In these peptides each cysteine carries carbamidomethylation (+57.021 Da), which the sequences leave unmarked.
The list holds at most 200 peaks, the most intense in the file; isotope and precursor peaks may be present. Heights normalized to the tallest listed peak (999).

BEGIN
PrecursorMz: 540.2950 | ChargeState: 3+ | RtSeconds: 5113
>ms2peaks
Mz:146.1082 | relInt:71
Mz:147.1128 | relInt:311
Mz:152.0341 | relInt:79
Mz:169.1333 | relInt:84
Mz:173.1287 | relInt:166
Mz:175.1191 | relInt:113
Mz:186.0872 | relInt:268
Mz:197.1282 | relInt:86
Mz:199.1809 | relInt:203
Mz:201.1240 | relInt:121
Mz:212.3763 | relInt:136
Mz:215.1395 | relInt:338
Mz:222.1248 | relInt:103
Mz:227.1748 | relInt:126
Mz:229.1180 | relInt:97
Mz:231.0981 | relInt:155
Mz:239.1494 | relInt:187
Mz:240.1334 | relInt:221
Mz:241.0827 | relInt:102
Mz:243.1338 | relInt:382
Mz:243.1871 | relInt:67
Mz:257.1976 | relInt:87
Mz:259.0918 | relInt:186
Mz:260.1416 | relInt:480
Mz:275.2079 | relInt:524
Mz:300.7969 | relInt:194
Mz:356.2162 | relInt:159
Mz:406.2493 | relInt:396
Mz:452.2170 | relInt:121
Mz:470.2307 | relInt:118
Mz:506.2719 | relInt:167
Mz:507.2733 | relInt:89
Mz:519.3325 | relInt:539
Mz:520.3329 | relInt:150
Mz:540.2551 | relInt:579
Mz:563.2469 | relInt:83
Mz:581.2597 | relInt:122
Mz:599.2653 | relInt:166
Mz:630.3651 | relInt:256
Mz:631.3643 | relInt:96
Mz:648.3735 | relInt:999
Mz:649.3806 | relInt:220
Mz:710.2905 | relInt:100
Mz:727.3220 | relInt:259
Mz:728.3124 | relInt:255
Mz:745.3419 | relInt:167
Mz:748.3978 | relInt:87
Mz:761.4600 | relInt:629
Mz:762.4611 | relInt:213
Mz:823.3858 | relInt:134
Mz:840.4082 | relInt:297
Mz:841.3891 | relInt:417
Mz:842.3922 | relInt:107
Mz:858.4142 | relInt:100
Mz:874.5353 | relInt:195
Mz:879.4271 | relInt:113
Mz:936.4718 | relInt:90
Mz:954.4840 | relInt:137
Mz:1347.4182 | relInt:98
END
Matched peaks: 648.3735 is y5, 761.4600 is y6, 519.3325 is y4, 275.2079 is y2, 260.1416 is internal MK, 841.3891 is b7-NH3, 406.2493 is y3, 243.1338 is internal EL, 215.1395 is internal EL-CO, 147.1128 is y1, 840.4082 is b7-H2O, 727.3220 is b6-H2O, 630.3651 is y5-H2O, 728.3124 is b6-NH3, 240.1334 is b2-NH3, 649.3806 is y5 iso1, 762.4611 is y6 iso1, 199.1809 is internal LL-CO, 874.5353 is y7, 239.1494 is b2-H2O, 259.0918 is internal EE, 745.3419 is b6, 599.2653 is b5-NH3, 356.2162 is internal ELL, 231.0981 is internal TE, 520.3329 is y4 iso1, 954.4840 is b8-NH3, 227.1748 is internal LL, 470.2307 is b4-NH3, 842.3922 is b7-NH3 iso1, 241.0827 is internal EE-H2O, 858.4142 is b7, 631.3643 is y5-H2O iso1, 257.1976 is y2-H2O
Assignment: QKTEEELLEIMKK [99%]
Calculated mass: 1617.8648 Da; Intensity explained: 73%; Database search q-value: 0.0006; From protein: Liver carboxylesterase 1F (Ces1f, Q64573); Residues: 287-299; Protein's organism: Rattus norvegicus; Observed mass: 1617.863 Da; Stretches of unproven order: Q1-E6

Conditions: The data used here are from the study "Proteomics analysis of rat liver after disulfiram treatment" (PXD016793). Species: Rattus norvegicus. Conditions of this sample: strain: Sprague-Dawley; material: liver; treatment: none (standard diet alone); dose: 0 mg/kg body weight; medium: standard diet; time: 12 weeks. Digestion: trypsin. MS instrument: Q Exactive | fragmentation: HCD.